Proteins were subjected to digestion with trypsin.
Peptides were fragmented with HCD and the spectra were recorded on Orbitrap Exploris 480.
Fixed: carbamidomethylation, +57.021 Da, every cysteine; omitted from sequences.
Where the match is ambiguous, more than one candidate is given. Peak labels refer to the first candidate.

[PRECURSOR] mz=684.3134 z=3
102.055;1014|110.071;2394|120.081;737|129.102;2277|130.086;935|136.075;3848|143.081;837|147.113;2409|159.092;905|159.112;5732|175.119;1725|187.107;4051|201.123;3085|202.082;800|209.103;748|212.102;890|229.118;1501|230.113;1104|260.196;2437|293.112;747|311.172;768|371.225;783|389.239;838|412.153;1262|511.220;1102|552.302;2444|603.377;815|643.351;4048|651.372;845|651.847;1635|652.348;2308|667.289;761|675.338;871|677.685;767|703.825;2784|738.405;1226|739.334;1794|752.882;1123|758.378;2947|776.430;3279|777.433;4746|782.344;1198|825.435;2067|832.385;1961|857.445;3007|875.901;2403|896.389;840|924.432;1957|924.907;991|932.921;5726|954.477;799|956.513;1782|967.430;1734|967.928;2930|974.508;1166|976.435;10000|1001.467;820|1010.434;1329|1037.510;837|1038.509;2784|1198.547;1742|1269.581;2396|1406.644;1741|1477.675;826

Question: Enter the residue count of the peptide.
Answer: The peptide is 18 residues long.

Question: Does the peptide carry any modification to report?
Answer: None to report.

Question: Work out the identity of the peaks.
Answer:
976.44 → y17 2+
159.11 → a2
932.92 → y16 2+
187.11 → b2
136.08 → Y immonium
967.93 → y17-NH3 2+
703.83 → y12 2+
552.30 → y4
260.20 → y2
147.11 → y1
875.90 → y15 2+
1269.58 → y11
110.07 → H immonium
129.10 → y1-H2O
825.44 → y7
832.39 → y14 2+
1198.55 → y10
1406.64 → y12
967.43 → y17-H2O 2+
738.41 → y6
102.06 → E immonium
130.09 → y1-NH3
159.09 → W immonium
651.37 → y5
389.24 → y3
1477.68 → y13
202.08 → SN internal
954.48 → y8
371.23 → y3-H2O
209.10 → AH internal
293.11 → YE internal

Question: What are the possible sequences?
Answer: VSNSWAHADEESSVYELK [0.99]